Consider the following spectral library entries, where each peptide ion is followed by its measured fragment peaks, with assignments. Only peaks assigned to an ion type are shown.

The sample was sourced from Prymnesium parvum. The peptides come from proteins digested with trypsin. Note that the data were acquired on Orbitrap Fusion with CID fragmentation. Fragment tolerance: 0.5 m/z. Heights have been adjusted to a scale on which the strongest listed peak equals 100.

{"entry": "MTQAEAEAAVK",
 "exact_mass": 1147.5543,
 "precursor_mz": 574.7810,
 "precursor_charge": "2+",
 "ions": {"233.1": [13, "b2"], "246.2": [9, "y2"], "300.2": [100, "y3-NH3"], "343.2": [14, "b3-H2O"], "361.2": [11, "b3"], "371.2": [40, "y4-NH3"], "388.4": [14, "y4"], "404.2": [11, "a4"], "432.2": [16, "b4"], "450.0": [27, "y9-H2O 2+"], "458.7": [24, "y9 2+"], "509.3": [17, "y10 2+"], "517.4": [13, "y5"], "544.2": [12, "b5-NH3"], "561.3": [18, "b5"], "565.8": [92, "precursor-H2O 2+"], "588.4": [43, "y6"], "614.4": [16, "b6-H2O"], "717.4": [34, "y7"], "718.4": [10, "y7 M+1"], "788.4": [44, "y8"], "789.4": [21, "y8 M+1"], "875.5": [8, "a9"], "916.5": [37, "y9"], "917.5": [12, "y9 M+1"], "1002.4": [11, "b10"], "1003.6": [8, "b10 M+1"]}}
Probability: 99%

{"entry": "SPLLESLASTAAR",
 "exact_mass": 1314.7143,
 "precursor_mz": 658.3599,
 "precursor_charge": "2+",
 "ions": {"411.3": [17, "b4"], "418.2": [30, "y4"], "453.3": [18, "y9 2+"], "505.2": [86, "y5"], "540.3": [26, "b5"], "576.2": [31, "y6"], "627.4": [30, "b6"], "649.3": [100, "precursor-H2O 2+"], "722.4": [81, "b7-H2O"], "776.5": [29, "y8"], "811.4": [32, "b8"], "905.5": [44, "y9"], "1018.4": [21, "y10"], "1141.6": [28, "b12"]}}
Probability: 99%

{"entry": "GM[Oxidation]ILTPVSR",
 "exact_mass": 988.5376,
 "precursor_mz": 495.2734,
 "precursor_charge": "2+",
 "ions": {"157.1": [18, "y1-H2O"], "175.1": [8, "y1"], "205.1": [27, "b2"], "262.1": [8, "y2"], "318.2": [32, "b3"], "458.3": [38, "y4"], "459.1": [7, "y4 M+1"], "467.2": [7, "y8 2+"], "486.3": [100, "precursor-H2O 2+"], "532.2": [32, "b5"], "533.3": [9, "b5 M+1"], "559.3": [58, "y5"], "560.4": [11, "y5 M+1"], "672.4": [37, "y6"], "673.3": [11, "y6 M+1"], "785.5": [25, "y7"], "786.7": [9, "y7 M+1"]}}
Probability: 99%

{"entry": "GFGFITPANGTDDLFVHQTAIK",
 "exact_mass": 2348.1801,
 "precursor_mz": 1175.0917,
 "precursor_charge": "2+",
 "ions": {"409.2": [6, "b4"], "494.3": [5, "a5"], "560.4": [5, "y5"], "605.3": [10, "b6-H2O"], "697.4": [18, "y6"], "698.4": [7, "y6 M+1"], "864.0": [8, "y16 2+"], "914.6": [17, "y17 2+"], "943.4": [8, "y8"], "971.0": [7, "y18 2+"], "1044.6": [10, "y19 2+"], "1056.8": [9, "y9"], "1286.7": [7, "y11"], "1387.7": [9, "y12"], "1444.9": [9, "y13"], "1445.9": [10, "y13 M+1"], "1558.9": [15, "y14"], "1559.8": [6, "y14 M+1"], "1709.9": [6, "y16-NH3"], "1726.9": [100, "y16"], "1727.9": [48, "y16 M+1"], "1789.9": [8, "b17"], "1827.9": [15, "y17"], "1828.9": [8, "y17 M+1"]}}
Probability: 99%

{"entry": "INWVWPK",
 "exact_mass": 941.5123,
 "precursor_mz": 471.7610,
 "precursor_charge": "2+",
 "ions": {"147.2": [5, "y1"], "211.1": [7, "b2-NH3"], "226.2": [4, "y2-H2O"], "228.2": [39, "b2"], "244.2": [79, "y2"], "414.2": [18, "b3"], "430.2": [19, "y3"], "462.8": [19, "precursor-H2O 2+"], "496.2": [6, "b4-NH3"], "513.4": [9, "b4"], "529.3": [23, "y4"], "682.3": [5, "b5-NH3"], "715.4": [100, "y5"], "812.4": [3, "y6-NH3"], "829.5": [15, "y6"]}}
Probability: 99%